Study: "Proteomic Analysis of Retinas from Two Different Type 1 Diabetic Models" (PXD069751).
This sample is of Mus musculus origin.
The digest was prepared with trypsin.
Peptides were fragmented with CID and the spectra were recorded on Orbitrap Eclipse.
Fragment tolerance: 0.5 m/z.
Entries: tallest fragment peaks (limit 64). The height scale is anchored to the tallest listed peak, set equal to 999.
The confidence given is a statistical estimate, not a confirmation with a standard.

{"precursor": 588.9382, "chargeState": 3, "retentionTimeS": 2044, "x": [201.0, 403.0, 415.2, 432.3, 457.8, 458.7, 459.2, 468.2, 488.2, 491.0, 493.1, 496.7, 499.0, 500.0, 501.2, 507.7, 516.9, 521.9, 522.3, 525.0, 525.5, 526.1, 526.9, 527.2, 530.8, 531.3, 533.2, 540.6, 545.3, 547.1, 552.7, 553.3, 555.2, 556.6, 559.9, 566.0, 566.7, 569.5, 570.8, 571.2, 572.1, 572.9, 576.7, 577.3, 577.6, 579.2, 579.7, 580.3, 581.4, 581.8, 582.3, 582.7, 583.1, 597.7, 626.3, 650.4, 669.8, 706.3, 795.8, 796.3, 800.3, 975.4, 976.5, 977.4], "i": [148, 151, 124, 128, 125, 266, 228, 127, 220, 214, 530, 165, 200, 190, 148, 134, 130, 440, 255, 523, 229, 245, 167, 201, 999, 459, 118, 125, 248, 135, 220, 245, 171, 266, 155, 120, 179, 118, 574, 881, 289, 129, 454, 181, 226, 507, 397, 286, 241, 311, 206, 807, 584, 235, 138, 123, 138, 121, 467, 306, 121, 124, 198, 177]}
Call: SSPCIHYFTGTPDPSR [tentative, 55%]
Measured neutral mass: 1763.793 Da
Fragment matches: b8²⁺ 468.2, b5 488.2, y14³⁺ 531.3, y5-H2O 553.3, y10²⁺ 570.8, y5 571.2, y5 isotope 572.1, p-H2O³⁺ 583.1, b11²⁺ 597.7, b15²⁺ or y14²⁺ 795.8